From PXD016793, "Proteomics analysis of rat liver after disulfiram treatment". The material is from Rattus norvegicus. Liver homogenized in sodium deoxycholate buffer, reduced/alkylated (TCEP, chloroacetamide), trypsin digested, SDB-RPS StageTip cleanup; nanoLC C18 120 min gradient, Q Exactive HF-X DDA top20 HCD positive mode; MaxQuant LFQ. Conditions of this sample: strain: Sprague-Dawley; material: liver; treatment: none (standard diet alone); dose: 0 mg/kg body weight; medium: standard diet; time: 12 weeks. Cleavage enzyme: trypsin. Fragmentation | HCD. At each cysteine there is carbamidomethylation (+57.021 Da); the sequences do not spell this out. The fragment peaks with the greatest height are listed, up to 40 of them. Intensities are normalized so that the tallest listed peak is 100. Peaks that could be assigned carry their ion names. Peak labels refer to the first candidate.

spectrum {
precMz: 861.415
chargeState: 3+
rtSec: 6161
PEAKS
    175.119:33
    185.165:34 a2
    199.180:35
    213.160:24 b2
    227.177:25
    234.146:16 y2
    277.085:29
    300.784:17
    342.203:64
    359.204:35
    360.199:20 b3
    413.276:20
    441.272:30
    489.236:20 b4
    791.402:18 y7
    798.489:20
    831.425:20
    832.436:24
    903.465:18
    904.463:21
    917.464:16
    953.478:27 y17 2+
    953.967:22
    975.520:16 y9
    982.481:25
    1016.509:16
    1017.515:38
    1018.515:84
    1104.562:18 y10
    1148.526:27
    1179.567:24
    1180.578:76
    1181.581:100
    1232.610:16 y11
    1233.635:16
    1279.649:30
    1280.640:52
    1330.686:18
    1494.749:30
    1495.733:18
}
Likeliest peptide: VLM(+15.99)EMGPPYSTQQELASFHSVSK
Match probability: 0.85
Formula: C113H176N28O37S2; Theoretical neutral mass: 2581.2193 Da; Intensity explained: 18%; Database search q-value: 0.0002; From protein: Alanine aminotransferase 1 (Gpt, P25409); Protein positions: 292-314